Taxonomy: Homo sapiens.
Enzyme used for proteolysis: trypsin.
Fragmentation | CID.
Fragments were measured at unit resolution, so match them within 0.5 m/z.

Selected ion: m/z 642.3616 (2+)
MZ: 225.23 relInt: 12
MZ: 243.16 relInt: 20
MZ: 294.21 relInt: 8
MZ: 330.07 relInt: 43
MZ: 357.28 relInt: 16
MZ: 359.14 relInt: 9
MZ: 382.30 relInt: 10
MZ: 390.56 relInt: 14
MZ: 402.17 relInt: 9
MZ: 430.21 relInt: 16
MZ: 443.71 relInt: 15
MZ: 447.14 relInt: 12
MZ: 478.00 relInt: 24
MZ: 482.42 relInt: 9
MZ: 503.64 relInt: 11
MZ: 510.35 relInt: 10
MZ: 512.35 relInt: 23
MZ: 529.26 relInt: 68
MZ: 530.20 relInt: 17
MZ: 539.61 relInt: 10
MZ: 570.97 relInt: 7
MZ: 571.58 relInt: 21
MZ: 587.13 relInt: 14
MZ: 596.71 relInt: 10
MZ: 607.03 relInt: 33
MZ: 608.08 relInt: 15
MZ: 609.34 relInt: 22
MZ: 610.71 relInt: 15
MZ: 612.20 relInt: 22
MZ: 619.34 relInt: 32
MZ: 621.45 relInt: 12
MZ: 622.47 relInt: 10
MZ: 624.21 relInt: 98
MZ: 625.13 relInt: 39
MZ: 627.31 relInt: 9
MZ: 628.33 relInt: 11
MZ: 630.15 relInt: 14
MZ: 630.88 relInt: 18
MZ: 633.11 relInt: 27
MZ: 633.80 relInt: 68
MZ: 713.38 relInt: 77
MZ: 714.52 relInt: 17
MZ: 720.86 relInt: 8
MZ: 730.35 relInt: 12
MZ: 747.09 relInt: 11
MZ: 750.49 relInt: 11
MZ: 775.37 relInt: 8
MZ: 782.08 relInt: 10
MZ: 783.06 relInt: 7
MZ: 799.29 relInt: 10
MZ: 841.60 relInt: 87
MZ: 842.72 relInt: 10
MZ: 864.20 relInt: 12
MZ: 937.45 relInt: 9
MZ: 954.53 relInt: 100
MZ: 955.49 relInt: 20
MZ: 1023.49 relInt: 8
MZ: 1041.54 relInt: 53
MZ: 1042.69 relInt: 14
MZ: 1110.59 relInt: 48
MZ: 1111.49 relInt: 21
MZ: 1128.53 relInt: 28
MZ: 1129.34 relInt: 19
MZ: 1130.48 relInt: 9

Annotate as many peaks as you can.
| m/z | ion |
|---|---|
| 243.16 | y2 |
| 330.07 | y3 |
| 359.14 | b1 |
| 402.17 | a2 |
| 430.21 | b2 |
| 529.26 | b3 |
| 530.20 | b3 M+1 |
| 713.38 | b5 |
| 714.52 | b5 M+1 |
| 937.45 | b7-NH3 |
| 954.53 | b7 |
| 955.49 | b7 M+1 |
| 1023.49 | b8-H2O |
| 1041.54 | b8 |
| 1042.69 | b8 M+1 |
| 1110.59 | b9-H2O |
| 1111.49 | b9-H2O M+1 |
| 1128.53 | b9 |
| 1129.34 | b9 M+1 |

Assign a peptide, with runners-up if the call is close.
(+229.16)-EAVIAQISSH [0.99]

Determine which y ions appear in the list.
y2 and y3.

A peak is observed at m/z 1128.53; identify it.
At m/z 1128.53: b9, corresponding to the first 9 residues (EAVIAQISS), charge 1+.

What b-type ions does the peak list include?
b1, b2, b3, b5, b7, b8 and b9.